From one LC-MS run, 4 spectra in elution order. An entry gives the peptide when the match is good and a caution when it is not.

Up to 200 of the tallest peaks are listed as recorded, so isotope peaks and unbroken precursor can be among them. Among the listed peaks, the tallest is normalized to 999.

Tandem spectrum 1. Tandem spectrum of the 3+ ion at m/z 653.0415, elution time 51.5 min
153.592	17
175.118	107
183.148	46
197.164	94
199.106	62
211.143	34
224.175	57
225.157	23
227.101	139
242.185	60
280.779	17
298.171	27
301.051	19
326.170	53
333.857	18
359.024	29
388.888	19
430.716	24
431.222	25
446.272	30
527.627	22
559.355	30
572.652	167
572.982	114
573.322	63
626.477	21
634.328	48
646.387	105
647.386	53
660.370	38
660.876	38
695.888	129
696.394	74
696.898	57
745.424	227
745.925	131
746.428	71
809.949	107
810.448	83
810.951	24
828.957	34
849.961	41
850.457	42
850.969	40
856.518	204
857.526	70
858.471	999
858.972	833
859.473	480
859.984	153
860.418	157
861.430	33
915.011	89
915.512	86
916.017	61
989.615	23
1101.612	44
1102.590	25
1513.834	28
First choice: none found

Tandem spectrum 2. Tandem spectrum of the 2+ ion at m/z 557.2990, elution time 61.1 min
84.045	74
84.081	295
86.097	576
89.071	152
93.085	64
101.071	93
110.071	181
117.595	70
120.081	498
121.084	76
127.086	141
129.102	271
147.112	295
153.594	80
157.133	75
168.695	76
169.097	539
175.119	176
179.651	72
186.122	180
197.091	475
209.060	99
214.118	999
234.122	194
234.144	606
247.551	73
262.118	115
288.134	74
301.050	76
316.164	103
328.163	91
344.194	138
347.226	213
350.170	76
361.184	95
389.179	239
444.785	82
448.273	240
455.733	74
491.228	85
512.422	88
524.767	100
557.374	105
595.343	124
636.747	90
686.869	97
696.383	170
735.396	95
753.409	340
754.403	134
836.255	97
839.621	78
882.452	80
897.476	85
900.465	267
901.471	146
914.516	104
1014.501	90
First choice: VNFGTFTISK - 0.99
Annotation: 84.081 (Imm-K-17), 86.097 (Imm-L/I), 120.081 (Imm-F), 121.084 (Imm-F 13C), 129.102 (y1-18), 147.112 (y1), 186.122 (a2), 197.091 (b2-17), 214.118 (b2), 234.122 (int(NF-28)), 234.144 (y2), 262.118 (int(NF)), 347.226 (y3), 350.170 (int(TFT)), 361.184 (b3), 448.273 (y4), 595.343 (y5), 696.383 (y6), 735.396 (y7-18), 753.409 (y7), 882.452 (y8-18), 900.465 (y8), 901.471 (y8 13C)

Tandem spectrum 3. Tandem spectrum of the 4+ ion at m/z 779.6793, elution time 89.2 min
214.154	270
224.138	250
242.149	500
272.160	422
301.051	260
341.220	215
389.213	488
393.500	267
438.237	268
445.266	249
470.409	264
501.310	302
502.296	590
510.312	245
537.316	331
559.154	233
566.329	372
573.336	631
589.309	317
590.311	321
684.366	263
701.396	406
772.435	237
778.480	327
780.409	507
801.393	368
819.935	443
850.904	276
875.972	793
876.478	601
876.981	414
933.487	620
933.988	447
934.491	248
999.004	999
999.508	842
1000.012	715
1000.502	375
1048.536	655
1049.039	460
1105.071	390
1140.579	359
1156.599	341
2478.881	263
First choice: QLVKPGSPVLVMDLLRPDSPEAAQAIVDR via the M+1 peak - 0.90
Annotation: 214.154 (a2), 224.138 (b2-18), 242.149 (b2), 341.220 (b3), 389.213 (y3), 445.266 (b9-17^2+), 501.310 (b10-18^2+), 502.296 (y4), 510.312 (b10^2+), 573.336 (y5), 684.366 (y6-17), 701.396 (y6), 772.435 (y7), 875.972 (y16^2+), 876.478 (y16^2+ 13C), 876.981 (y16^2+ 13C2), 933.487 (y17^2+), 933.988 (y17^2+ 13C), 934.491 (y17^2+ 13C2), 999.004 (y18^2+), 999.508 (y18^2+ 13C), 1000.012 (y18^2+ 13C2), 1048.536 (y19^2+), 1049.039 (y19^2+ 13C), 1105.071 (y20^2+), 1156.599 (y11)

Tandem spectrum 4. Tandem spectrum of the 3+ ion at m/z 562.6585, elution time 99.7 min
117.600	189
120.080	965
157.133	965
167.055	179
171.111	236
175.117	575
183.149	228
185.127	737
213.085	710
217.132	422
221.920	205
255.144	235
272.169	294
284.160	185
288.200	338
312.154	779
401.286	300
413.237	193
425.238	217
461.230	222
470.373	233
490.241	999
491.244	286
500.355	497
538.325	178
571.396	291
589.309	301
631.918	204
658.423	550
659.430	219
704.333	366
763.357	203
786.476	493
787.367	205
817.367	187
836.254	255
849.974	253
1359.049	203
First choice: LGLELEPFGASAVLLR via the M+1 peak - 0.99
Annotation: 120.080 (Imm-F), 171.111 (b2), 175.117 (y1), 288.200 (y2), 401.286 (y3), 413.237 (b4), 500.355 (y4), 571.396 (y5), 658.423 (y6), 659.430 (y6 13C), 786.476 (y8)

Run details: Organism(s): Nitrospira moscoviensis. The sample: run type: fraction series; strain: M-1; genome: NZ_CP011801.1; material: cells; medium: NOB mineral salts medium with nitrite; setting: membrane bioreactor, steady state; extract: soluble protein fraction, high pH reversed-phase fractionated; fraction: high pH fraction 7. enzyme=trypsin. Recorded on Q Exactive.